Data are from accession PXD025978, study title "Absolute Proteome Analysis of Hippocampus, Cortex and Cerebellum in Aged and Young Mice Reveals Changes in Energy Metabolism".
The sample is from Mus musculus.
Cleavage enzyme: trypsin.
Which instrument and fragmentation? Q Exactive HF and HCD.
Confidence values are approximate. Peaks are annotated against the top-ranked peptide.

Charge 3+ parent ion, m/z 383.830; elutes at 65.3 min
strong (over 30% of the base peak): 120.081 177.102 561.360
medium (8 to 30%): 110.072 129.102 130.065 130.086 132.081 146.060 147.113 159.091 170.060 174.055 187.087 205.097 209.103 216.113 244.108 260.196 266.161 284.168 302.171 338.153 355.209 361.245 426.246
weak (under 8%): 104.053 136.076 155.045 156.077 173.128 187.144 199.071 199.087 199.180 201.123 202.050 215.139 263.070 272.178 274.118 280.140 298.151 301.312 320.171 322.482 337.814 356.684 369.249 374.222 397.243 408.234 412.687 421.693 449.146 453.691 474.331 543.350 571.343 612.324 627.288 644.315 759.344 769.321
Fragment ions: 104.053 (immonium M), 110.072 (immonium H), 129.102 (y1-H2O), 130.086 (y1-NH3), 147.113 (y1), 159.091 (immonium W), 216.113 (a2), 244.108 (b2), 266.161 (y2-H2O), 280.140 (internal AAH), 284.168 (y2), 355.209 (y3), 408.234 (y4-H2O), 421.693 (y7-CH4SO(2+)), 426.246 (y4), 449.146 (internal WM(+15.99)D), 453.691 (y7(2+)), 627.288 (y5-NH3), 644.315 (y5), 759.344 (y6)
Possible sequences: {"GWM(+15.99)DW(+31.99)AAHK": 0.90}
Chemical formula: C51H68N14O15S
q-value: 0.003
Residues whose order the peaks leave open: G1-W2